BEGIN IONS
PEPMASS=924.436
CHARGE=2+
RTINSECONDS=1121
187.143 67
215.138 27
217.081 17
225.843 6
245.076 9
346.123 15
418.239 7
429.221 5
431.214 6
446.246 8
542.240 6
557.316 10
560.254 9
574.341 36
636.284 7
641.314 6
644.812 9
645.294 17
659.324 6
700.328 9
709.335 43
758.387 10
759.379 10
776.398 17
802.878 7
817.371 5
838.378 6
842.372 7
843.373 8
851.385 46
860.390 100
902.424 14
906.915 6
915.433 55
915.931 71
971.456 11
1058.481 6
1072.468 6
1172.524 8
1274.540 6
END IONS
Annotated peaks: 418.24 is y3 | 574.34 is y4 | 776.40 is y6 | 644.81 is y11²⁺ | 709.34 is y12²⁺ | 817.37 is y14²⁺ | 215.14 is b2 | 431.21 is b4 | 560.25 is b5 | 659.32 is b6 | 860.39 is b8 | 1072.47 is b10 | 1274.54 is b12 | 851.39 is b15²⁺ | 557.32 is y4-NH3 | 758.39 is y6-H2O | 759.38 is y6-NH3 | 971.46 is y8-NH3 | 1058.48 is y9-NH3 | 1172.52 is y10-NH3 | 700.33 is y12-H2O²⁺ | 542.24 is b5-H2O | 641.31 is b6-H2O | 843.37 is b8-NH3 | 187.14 is a2 | 915.43 is precursor-H2O²⁺ | 915.93 is precursor-NH3²⁺ | 217.08 is int(TD) | 245.08 is int(DE) | 346.12 is int(TDE)
First choice: TLTDEVNSPDSDRRDK (0.99)
Molecular formula: C73H122N24O32; Calculated monoisotopic mass: 1846.8657 Da; Intensity explained: 88%; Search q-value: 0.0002; Source protein: SWI/SNF complex subunit SMARCC2 (SMARCC2, Q8TAQ2); Species: Homo sapiens; Measured neutral mass: 1846.857 Da

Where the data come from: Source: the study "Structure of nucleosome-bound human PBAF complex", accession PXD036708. The biological source of the sample is Homo sapiens. Conditions of this sample: strain: Expi293F; material: purified recombinant PBAF complex bound to acetylated nucleosome; treatment: DSS cross-linking with ADP-BeF3. The digest was prepared with trypsin. Setup: Q Exactive, HCD.